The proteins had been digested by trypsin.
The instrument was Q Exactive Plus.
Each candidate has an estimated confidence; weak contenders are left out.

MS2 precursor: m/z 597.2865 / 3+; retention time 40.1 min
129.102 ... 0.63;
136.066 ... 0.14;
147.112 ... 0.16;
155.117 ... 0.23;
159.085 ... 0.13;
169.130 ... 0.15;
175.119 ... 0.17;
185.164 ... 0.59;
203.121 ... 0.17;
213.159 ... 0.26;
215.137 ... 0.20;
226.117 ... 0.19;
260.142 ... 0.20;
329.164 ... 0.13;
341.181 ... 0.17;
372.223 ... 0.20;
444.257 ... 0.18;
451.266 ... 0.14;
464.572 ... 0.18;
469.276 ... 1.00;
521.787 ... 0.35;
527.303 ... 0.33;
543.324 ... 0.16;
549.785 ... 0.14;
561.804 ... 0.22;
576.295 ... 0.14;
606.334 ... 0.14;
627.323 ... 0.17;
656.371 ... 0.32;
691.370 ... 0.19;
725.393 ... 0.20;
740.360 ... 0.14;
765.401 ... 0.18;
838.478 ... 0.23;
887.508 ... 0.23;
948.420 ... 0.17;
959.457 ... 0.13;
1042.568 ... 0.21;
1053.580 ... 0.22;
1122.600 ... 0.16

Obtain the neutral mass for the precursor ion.
From (m/z − 1.00728) × 3 we get 1788.838 Da.

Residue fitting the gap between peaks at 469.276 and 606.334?
Gap of 137.058 observed, consistent with residue mass 137.059 for histidine (H).

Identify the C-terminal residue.
Lysine [K].

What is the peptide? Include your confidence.
VLMKS(ph)PS(ph)PALHPPQK (99%)

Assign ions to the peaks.
y1-H2O+ 129.102 | y1+ 147.112 | a2+ 185.164 | b2+ 213.159 | y3+ 372.223 | y8++ 444.257 | y4-H2O+ 451.266 | y4+ 469.276 | y5+ 606.334 | y13-H3PO4++ 740.360 | y8+ 887.508 | y10-H3PO4+ 1053.580

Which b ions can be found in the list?
b2.

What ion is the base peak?
The ion y4+ gives the peak at m/z 469.276; it corresponds to the last 4 residues (PPQK), charge 1+.